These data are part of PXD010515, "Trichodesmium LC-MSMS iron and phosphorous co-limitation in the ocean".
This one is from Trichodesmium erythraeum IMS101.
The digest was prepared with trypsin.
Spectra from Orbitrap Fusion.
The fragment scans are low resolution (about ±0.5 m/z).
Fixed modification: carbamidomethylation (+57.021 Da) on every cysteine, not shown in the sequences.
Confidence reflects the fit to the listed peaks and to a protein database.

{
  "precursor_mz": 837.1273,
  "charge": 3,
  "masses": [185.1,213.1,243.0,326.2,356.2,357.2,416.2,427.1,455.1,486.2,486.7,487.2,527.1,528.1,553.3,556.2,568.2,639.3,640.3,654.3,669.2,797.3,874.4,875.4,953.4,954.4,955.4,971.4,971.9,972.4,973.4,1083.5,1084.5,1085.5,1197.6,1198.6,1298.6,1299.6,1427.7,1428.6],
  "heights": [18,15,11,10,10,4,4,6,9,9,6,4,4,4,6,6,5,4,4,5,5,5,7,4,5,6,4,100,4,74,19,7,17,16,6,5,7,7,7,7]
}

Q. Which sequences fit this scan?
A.
1) VILELAESNIETLIPGYTHLQR [99%]

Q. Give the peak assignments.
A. y3 = 416.2, y4 = 553.3, y5 = 654.3, y7 = 874.4, y8 = 971.4, y8²⁺ = 486.2, y9 = 1084.5, y10 = 1197.6, y11 = 1298.6, y12 = 1427.7, y17²⁺ = 971.9, b2 = 213.1, b3 = 326.2, b4 = 455.1, b5 = 568.2, b6 = 639.3, y8-H2O = 953.4, y8-NH3 = 954.4, y19-H2O²⁺ = 1083.5, a2 = 185.1, y7 isotope = 875.4, y8-NH3 isotope = 955.4, y10 isotope = 1198.6, y11 isotope = 1299.6, y12 isotope = 1428.6